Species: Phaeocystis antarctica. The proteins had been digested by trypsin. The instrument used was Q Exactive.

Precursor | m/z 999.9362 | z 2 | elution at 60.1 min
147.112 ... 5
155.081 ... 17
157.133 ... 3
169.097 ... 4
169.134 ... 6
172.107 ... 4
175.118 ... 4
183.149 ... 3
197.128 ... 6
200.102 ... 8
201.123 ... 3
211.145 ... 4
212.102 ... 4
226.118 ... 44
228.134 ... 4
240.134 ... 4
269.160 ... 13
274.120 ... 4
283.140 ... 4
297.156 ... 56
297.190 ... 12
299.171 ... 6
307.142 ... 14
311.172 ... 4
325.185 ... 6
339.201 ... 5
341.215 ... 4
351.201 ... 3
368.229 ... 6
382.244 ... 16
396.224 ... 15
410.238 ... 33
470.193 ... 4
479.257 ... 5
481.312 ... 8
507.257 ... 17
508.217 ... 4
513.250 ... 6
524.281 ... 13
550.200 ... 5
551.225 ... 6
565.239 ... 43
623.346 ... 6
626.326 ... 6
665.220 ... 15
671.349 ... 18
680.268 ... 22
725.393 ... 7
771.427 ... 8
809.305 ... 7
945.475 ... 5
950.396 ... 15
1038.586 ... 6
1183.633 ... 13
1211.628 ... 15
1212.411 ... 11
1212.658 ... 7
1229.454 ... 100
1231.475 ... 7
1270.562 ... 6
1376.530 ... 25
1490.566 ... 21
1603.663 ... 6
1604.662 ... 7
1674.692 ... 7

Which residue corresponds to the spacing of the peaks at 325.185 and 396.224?
Taking the difference yields 71.039, in agreement with alanine (A), residue mass 71.037.

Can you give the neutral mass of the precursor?
Mass (neutral) 1997.858 Da, computed as (m/z − 1.00728) × 2.

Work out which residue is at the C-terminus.
Lysine, i.e. K.

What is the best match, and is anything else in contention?
VPGAALNFPC[Carbamidomethyl]YEDGSNC[Carbamidomethyl]K
Reliability: 99%

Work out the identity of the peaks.
ion	m/z
y10	1229.454
int PGAA	297.156
int PGA	226.118
y5	565.239
int PGAAL	410.238
y11	1376.530
y6	680.268
y12	1490.566
int PG	155.081
b5	396.224
int PC[Carbamidomethyl]YED	665.220
y17^2+	950.396
y2	307.142
int PGAALN	524.281
a4	297.190
y10-NH3	1212.411
int GAA	200.102
y13 isotope	1604.662
y14	1674.692
y7	809.305
b4	325.185
a5	368.229
b7	623.346
a2	169.134
y13	1603.663
b2	197.128
int ALN	299.171
y1	147.112
int PC[Carbamidomethyl]YE	550.200
int LN	228.134
y4	508.217

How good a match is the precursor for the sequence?
The m/z should be 999.9379 in theory, so the error is -1.7 ppm.